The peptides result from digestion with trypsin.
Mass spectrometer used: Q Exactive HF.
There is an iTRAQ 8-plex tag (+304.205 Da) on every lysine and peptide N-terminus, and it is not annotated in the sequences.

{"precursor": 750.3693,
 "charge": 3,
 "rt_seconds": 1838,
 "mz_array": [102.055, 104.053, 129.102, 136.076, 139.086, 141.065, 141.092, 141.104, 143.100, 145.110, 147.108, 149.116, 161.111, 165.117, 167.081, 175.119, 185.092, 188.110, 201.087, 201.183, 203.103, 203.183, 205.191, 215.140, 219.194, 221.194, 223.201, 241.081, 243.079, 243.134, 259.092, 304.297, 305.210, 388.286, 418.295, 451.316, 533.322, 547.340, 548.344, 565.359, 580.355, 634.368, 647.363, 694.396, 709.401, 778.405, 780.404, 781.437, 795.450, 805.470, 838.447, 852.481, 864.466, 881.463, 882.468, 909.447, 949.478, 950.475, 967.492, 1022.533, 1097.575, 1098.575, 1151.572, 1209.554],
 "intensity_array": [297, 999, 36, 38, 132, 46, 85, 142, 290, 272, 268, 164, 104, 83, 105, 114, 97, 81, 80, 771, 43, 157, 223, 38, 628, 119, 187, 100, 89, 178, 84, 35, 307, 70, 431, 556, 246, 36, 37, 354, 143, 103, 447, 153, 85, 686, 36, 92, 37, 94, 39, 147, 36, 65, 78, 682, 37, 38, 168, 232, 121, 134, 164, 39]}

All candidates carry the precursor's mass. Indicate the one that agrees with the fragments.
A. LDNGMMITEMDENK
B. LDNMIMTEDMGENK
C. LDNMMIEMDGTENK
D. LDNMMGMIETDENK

Candidate C, LDNMMIEMDGTENK. The matched b and y ions number 6 for A, 9 for B, 13 for C and 8 for D.

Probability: 99%
Fragment matches: 451.316 y1 | 565.359 y2 | 694.396 y3 | 795.450 y4 | 852.481 y5 | 967.492 y6 | 418.295 b1 | 533.322 b2 | 647.363 b3 | 778.405 b4 | 909.447 b5 | 1022.533 b6 | 1151.572 b7 | 949.478 y6-H2O | 950.475 y6-NH3 | 1209.554 y8-H2O | 215.140 int IE-CO | 243.134 int IE | 102.055 Imm-E | 104.053 Imm-M | 305.210 intact tag